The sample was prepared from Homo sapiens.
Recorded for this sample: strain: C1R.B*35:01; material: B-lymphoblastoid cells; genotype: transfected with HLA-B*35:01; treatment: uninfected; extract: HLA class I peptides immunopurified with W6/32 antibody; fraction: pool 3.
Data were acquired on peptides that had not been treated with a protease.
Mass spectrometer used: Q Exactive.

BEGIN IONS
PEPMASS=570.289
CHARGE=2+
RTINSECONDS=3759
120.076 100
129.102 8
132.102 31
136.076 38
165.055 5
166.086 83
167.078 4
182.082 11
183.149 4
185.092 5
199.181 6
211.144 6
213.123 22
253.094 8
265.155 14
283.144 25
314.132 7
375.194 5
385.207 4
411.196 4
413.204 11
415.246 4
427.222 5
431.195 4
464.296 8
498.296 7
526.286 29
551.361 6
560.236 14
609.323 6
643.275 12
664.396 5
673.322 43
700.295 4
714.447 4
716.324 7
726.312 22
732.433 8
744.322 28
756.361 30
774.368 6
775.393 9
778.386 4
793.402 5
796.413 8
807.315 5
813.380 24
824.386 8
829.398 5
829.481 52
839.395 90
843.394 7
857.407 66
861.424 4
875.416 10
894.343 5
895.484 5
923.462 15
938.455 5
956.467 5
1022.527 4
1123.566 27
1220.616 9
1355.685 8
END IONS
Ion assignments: 166.086 = y1 +F, 265.155 = y2 +V, 211.144 = b2 +LP, 427.222 = b4 +TD, 526.286 = b5 +V, 673.322 = b6 +M[Oxidation], 774.368 = b7 +T, 875.416 = b8 +T, 609.323 = b6-CH4SO, 756.361 = b7-H2O, 857.407 = b8-H2O, 956.467 = b9-H2O, 183.149 = a2, 498.296 = a5, 314.132 = int. PTD, 413.204 = int. PTDV, 560.236 = int. PTDVM[Oxidation]
Sequence: LPTDVM[Oxidation]TTVF
Certainty: 99%
Competing matches: none in contention
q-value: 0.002; Source protein: Leucyl-cystinyl aminopeptidase (LNPEP, Q9UIQ6); Residues: 855-864; Observed mass: 1138.563 Da